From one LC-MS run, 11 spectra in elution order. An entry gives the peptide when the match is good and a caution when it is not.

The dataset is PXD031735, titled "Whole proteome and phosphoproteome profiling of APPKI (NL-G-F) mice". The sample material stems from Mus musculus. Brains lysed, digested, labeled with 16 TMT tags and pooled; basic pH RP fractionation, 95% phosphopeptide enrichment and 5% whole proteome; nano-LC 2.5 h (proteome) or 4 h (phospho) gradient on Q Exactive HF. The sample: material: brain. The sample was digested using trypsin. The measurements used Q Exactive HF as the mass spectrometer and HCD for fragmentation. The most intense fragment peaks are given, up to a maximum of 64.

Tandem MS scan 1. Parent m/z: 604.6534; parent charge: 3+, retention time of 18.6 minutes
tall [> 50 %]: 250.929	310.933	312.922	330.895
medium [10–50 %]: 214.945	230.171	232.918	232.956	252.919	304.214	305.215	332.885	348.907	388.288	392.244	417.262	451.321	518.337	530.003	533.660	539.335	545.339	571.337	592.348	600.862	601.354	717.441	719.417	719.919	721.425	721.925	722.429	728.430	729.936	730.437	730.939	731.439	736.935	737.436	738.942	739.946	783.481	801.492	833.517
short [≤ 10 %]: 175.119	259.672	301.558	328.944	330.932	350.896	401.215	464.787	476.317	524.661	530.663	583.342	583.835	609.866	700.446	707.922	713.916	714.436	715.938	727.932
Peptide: (+304.21)-GRIS(+79.97)T(+79.97)PERK(+304.21)
Match confidence: 0.90
Elemental formula: C59[13C]14H130N18[15N]4O26P2
Cleavages seen: 4 of 8
Annotated peaks: 259.672 [b2^2]; 304.214 [y2^2]; 305.215 [tag ion]; 417.262 [y4^2]; 451.321 [y1]; 518.337 [b2]; 700.446 [b4-98]; 833.517 [y4]

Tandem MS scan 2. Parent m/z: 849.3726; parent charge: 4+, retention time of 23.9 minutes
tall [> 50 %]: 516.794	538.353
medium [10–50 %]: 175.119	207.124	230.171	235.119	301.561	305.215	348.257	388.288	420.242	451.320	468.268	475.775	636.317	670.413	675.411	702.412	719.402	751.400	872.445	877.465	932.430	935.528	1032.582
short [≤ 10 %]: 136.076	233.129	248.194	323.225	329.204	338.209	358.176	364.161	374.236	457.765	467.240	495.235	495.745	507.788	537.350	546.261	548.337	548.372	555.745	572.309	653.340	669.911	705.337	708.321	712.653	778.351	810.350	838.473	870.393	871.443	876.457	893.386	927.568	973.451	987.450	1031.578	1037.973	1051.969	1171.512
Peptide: (+304.21)-DTDS(+79.97)TGSPDRDGM(+15.99)PS(+79.97)PHEPPYHSK(+304.21)
Match confidence: 0.30
Other candidates: (+304.21)-DTDSTGS(+79.97)PDRDGM(+15.99)PS(+79.97)PHEPPYHSK(+304.21) 0.30; (+304.21)-DTDS(+79.97)TGS(+79.97)PDRDGM(+15.99)PSPHEPPYHSK(+304.21) 0.15; (+304.21)-DTDST(+79.97)GSPDRDGM(+15.99)PS(+79.97)PHEPPYHSK(+304.21) 0.10; something unlisted 0.15
Positional isomers that this scan does not fully resolve.
Annotated peaks (top candidate): 136.076 [Y immonium]; 207.124 [int(PH-28)]; 235.119 [int(PH)]; 305.215 [tag ion]; 329.204 [y3-18^2]; 338.209 [y3^2]; 358.176 [int(PPY)]; 364.161 [int(PHE)]; 420.242 [b1]; 451.320 [y1]; 468.268 [y5^2]; 495.235 [int(PPYH)]; 507.788 [y6-18^2]; 516.794 [y6^2]; 538.353 [y2]; 572.309 [y7-18^2]; 636.317 [b3]; 675.411 [y3]; 705.337 [b4-98]; 838.473 [y4]; 932.430 [y13^2]; 935.528 [y5]; 1032.582 [y6]

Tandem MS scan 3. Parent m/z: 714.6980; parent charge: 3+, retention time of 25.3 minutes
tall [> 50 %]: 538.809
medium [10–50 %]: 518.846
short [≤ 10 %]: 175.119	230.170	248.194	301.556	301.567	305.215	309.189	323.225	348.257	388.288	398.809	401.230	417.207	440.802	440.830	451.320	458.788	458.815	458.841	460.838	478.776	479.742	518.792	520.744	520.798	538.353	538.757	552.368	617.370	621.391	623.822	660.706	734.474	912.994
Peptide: (+304.21)-SRS(+79.97)PSTESQLM(+15.99)SK(+304.21)
Match confidence: 0.70
Other candidates: (+304.21)-S(+79.97)RSPSTESQLM(+15.99)SK(+304.21) 0.15; something unlisted 0.15
Positional isomers that this scan does not fully resolve.
Annotated peaks (top candidate): 305.215 [tag ion]; 309.189 [b3-98^2]; 401.230 [b5-98^2]; 451.320 [y1]; 538.353 [y2]; 617.370 [b3-98]; 621.391 [y3-64]; 623.822 [b9-98^2]; 734.474 [y4-64]

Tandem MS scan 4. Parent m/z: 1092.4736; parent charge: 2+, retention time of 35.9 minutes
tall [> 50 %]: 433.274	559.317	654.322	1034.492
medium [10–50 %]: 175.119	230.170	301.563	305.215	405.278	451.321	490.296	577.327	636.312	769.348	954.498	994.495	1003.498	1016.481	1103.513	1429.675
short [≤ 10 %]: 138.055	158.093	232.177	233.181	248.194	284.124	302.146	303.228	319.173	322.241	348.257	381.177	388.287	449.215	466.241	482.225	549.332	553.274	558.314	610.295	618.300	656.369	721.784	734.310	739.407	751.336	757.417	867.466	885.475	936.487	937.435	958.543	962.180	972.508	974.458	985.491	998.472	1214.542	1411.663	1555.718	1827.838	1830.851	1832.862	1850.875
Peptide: (+304.21)-QGS(+79.97)PTQS(+79.97)PPADTSFGSR
Match confidence: 0.90
Other candidates: (+304.21)-QGSPT(+79.97)QS(+79.97)PPADTSFGSR 0.05
Positional isomers that this scan does not fully resolve.
Elemental formula: C79[13C]7H137N23[15N]2O37P2
Cleavages seen: 10 of 16
Annotated peaks (top candidate): 158.093 [y1-17]; 175.119 [y1]; 284.124 [int(PAD)]; 302.146 [y3-17]; 305.215 [tag ion]; 319.173 [y3]; 381.177 [int(PPAD)]; 405.278 [a1]; 433.274 [b1]; 449.215 [y4-17]; 466.241 [y4]; 482.225 [int(PPADT)]; 490.296 [b2]; 553.274 [y5]; 559.317 [b3-98]; 636.312 [y6-18]; 654.322 [y6]; 656.369 [b4-98]; 751.336 [y7-18]; 757.417 [b5-98]; 769.348 [y7]; 885.475 [b6-98]; 937.435 [y9]; 1016.481 [y10-18]; 1034.492 [y10]; 1103.513 [y11-98]; 1429.675 [y14-98]

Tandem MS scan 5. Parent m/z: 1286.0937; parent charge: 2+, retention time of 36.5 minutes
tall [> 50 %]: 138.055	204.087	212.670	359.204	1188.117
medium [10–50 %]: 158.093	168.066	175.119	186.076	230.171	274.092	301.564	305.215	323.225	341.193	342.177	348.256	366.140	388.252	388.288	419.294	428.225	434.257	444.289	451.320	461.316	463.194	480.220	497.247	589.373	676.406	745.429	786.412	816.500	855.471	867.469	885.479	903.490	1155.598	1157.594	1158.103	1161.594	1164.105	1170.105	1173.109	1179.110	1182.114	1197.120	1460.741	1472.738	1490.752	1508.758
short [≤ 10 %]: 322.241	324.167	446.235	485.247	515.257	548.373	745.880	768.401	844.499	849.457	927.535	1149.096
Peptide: (+304.21)-RQSS(+79.97)VTSQSQDVASLSS(+79.97)PSR
Match confidence: 0.45
Other candidates: (+304.21)-RQSSVTS(+79.97)QSQDVASLSS(+79.97)PSR 0.10; (+304.21)-RQSS(+79.97)VTSQSQDVASLS(+79.97)SPSR 0.10; (+304.21)-RQS(+79.97)SVTSQSQDVASLSS(+79.97)PSR 0.10; something unlisted 0.25
Positional isomers that this scan does not fully resolve.
Annotated peaks (top candidate): 158.093 [y1-17]; 175.119 [y1]; 305.215 [tag ion]; 341.193 [y3-18]; 342.177 [y3-17]; 359.204 [y3]; 428.225 [y4-98]; 461.316 [b1]; 515.257 [y5-98]; 589.373 [b2]; 676.406 [b3]; 745.429 [b4-98]; 745.880 [b11-98^2]; 786.412 [y8-98]; 844.499 [b5-98]; 885.479 [y9-98]; 1490.752 [b11-98]

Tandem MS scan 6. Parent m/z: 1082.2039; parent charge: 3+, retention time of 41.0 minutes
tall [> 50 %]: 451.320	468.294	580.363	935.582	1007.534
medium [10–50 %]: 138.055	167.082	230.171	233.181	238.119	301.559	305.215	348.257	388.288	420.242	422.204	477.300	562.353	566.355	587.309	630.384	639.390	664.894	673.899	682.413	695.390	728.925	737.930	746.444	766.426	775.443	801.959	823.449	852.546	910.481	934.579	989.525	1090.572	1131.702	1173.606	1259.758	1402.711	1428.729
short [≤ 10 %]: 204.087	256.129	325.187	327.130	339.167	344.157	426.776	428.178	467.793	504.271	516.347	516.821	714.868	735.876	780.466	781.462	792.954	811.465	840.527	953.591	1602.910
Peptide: (+304.21)-DK(+304.21)T(+79.97)PVQSQQPSATT(+79.97)PSGADEK(+304.21)
Match confidence: 0.90
Elemental formula: C113[13C]21H223N29[15N]6O52P2
Cleavages seen: 9 of 20
Annotated peaks: 238.119 [int(PSA-18)]; 256.129 [int(PSA)]; 305.215 [tag ion]; 325.187 [int(PVQ)]; 344.157 [int(QSQ)]; 420.242 [b1]; 426.776 [b2^2]; 428.178 [int(PSGAD)]; 451.320 [y1]; 468.294 [b3-98^2]; 504.271 [y7^2]; 516.821 [b4-98^2]; 562.353 [y2-18]; 566.355 [b5-98^2]; 580.363 [y2]; 630.384 [b6-98^2]; 673.899 [b7-98^2]; 695.390 [y3]; 737.930 [b8-98^2]; 766.426 [y4]; 801.959 [b9-98^2]; 823.449 [y5]; 852.546 [b2]; 910.481 [y6]; 935.582 [b3-98]; 989.525 [y7-18]; 1007.534 [y7]; 1090.572 [y8-98]; 1131.702 [b5-98]; 1259.758 [b6-98]; 1602.910 [b9-98]

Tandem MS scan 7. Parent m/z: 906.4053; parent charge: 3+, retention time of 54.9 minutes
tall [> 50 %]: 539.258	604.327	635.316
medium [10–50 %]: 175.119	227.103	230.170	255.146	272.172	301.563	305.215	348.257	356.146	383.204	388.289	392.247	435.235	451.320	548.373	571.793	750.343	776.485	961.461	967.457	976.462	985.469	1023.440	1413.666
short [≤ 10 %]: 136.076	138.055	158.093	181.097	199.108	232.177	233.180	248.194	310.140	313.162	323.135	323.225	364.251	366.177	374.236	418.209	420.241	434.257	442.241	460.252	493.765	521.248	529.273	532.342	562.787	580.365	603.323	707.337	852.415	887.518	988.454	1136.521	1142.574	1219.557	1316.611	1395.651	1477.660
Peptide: (+304.21)-SPDPERSS(+79.97)PPM(+15.99)LSADDAEYPR
Match confidence: 0.80
Other candidates: (+304.21)-SPDPERS(+79.97)SPPM(+15.99)LSADDAEYPR 0.15
Positional isomers that this scan does not fully resolve.
Annotated peaks (top candidate): 136.076 [Y immonium]; 158.093 [y1-17]; 175.119 [y1]; 199.108 [int(PE-28)]; 227.103 [int(PE)]; 255.146 [y2-17]; 272.172 [y2]; 305.215 [tag ion]; 310.140 [int(PDP)]; 364.251 [a1]; 383.204 [int(PER)]; 392.247 [b1]; 418.209 [y3-17]; 435.235 [y3]; 493.765 [b6^2]; 571.793 [b8-98^2]; 604.327 [b3]; 635.316 [y5]; 750.343 [y6]; 1023.440 [y9]; 1136.521 [y10]; 1142.574 [b8-98]; 1219.557 [y11-64]; 1316.611 [y12-64]; 1413.666 [y13-64]; 1477.660 [y13]

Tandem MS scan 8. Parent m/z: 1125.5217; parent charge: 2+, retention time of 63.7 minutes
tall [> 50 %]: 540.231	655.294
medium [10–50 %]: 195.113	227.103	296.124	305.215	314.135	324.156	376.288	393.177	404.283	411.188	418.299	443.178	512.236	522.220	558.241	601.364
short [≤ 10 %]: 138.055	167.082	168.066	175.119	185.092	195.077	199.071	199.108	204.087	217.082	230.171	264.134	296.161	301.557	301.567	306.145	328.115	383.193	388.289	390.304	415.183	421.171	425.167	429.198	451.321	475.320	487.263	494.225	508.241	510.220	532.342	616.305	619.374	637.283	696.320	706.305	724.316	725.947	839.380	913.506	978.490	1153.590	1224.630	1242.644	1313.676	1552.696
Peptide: (+304.21)-LGGSPTNGNS(+79.97)AAPSPPESEP
Match confidence: 0.50
Other candidates: (+304.21)-LGGSPTNGNSAAPS(+79.97)PPESEP 0.25; (+304.21)-LGGSPT(+79.97)NGNSAAPSPPESEP 0.10; something unlisted 0.15
Positional isomers that this scan does not fully resolve.
Annotated peaks (top candidate): 167.082 [int(SP-18)]; 185.092 [int(SP)]; 195.113 [int(PP)]; 199.071 [int(ES-18)]; 199.108 [int(PT)]; 217.082 [int(ES)]; 227.103 [y2-18]; 305.215 [tag ion]; 306.145 [int(PPE-18)]; 314.135 [y3-18]; 324.156 [int(PPE)]; 390.304 [a1]; 411.188 [int(SPPE)]; 418.299 [b1]; 443.178 [y4-18]; 475.320 [b2]; 508.241 [int(PSPPE)]; 532.342 [b3]; 540.231 [y5-18]; 558.241 [y5]; 601.364 [b4-18]; 619.374 [b4]; 637.283 [y6-18]; 655.294 [y6]; 724.316 [y7-18]; 839.380 [y8]; 913.506 [b7-18]; 1242.644 [b11-98]; 1313.676 [b12-98]

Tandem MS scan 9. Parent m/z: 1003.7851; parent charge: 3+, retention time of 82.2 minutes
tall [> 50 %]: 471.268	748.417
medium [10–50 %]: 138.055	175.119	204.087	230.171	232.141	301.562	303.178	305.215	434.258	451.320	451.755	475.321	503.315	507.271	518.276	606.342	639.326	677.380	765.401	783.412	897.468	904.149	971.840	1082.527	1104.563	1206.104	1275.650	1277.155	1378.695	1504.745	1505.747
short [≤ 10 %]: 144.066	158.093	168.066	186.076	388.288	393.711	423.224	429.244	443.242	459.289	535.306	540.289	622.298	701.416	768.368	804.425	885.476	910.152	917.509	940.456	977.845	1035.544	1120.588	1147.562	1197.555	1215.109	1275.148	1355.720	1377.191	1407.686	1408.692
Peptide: (+304.21)-ETAAAHQAS(+79.97)SS(+79.97)PPIDAATAEPYGFR
Match confidence: 0.45
Other candidates: (+304.21)-ETAAAHQASS(+79.97)S(+79.97)PPIDAATAEPYGFR 0.45; (+304.21)-ETAAAHQAS(+79.97)S(+79.97)SPPIDAATAEPYGFR 0.10
Positional isomers that this scan does not fully resolve.
Annotated peaks (top candidate): 158.093 [y1-17]; 175.119 [y1]; 305.215 [tag ion]; 423.224 [int(PPID)]; 434.258 [b1]; 443.242 [b6^2]; 507.271 [b7^2]; 535.306 [b2]; 606.342 [b3]; 622.298 [y5-17]; 639.326 [y5]; 677.380 [b4]; 748.417 [b5]; 768.368 [y6]; 885.476 [b6]; 940.456 [y8]; 1082.527 [y10]; 1197.555 [y11]; 1407.686 [y13]; 1408.692 [y13 isotope]; 1504.745 [y14]; 1505.747 [y14 isotope]

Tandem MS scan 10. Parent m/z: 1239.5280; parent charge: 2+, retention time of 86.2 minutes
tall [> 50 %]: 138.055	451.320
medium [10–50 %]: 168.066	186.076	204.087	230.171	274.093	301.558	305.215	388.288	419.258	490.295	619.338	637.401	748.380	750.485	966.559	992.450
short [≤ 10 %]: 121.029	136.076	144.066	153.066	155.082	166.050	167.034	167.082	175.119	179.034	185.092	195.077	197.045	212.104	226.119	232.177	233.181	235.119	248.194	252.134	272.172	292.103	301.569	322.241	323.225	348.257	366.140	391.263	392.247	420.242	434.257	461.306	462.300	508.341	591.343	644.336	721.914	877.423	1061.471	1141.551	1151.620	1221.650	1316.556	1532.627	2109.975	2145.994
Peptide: (+304.21)-NAEEEDS(+79.97)AS(+79.97)DSELWK(+304.21)
Match confidence: 0.90
Elemental formula: C86[13C]14H156N20[15N]4O44P2
Cleavages seen: 10 of 14
Annotated peaks: 305.215 [tag ion]; 391.263 [a1]; 419.258 [b1]; 451.320 [y1]; 462.300 [a2]; 490.295 [b2]; 591.343 [a3]; 619.338 [b3]; 637.401 [y2]; 748.380 [b4]; 750.485 [y3]; 877.423 [b5]; 966.559 [y5]; 992.450 [b6]; 1061.471 [b7-98]; 1221.650 [y8-98]

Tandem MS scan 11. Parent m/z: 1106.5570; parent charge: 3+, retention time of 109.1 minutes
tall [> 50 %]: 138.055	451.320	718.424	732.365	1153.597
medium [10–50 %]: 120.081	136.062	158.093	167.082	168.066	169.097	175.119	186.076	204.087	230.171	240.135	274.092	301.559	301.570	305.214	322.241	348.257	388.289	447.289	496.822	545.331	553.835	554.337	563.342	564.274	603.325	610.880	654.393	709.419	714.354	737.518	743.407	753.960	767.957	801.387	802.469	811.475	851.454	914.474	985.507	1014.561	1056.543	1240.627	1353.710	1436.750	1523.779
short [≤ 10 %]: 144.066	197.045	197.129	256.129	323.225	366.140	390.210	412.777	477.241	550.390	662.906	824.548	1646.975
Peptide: (+304.21)-K(+304.21)SS(+79.97)VDLSQVSM(+15.99)LSPAALS(+79.97)PASSSQR
Match confidence: 0.98
Elemental formula: C121[13C]14H233N33[15N]4O52P2S
Cleavages seen: 9 of 24
Annotated peaks: 158.093 [y1-17]; 169.097 [int(PA)]; 175.119 [y1]; 240.135 [int(PAA)]; 256.129 [int(SPA)]; 305.214 [tag ion]; 390.210 [y3]; 412.777 [b2^2]; 447.289 [b3-98^2]; 477.241 [y4]; 496.822 [b4-98^2]; 554.337 [b5-98^2]; 564.274 [y5]; 603.325 [b5^2]; 610.880 [b6-98^2]; 654.393 [b7-98^2]; 714.354 [y7-18]; 718.424 [b8-98^2]; 732.365 [y7]; 737.518 [b1]; 767.957 [b9-98^2]; 801.387 [y8-98]; 811.475 [b10-98^2]; 824.548 [b2]; 851.454 [b10-18^2]; 914.474 [y9-98]; 985.507 [y10-98]; 1056.543 [y11-98]; 1153.597 [b16^2]; 1240.627 [y13-98]; 1353.710 [y14-98]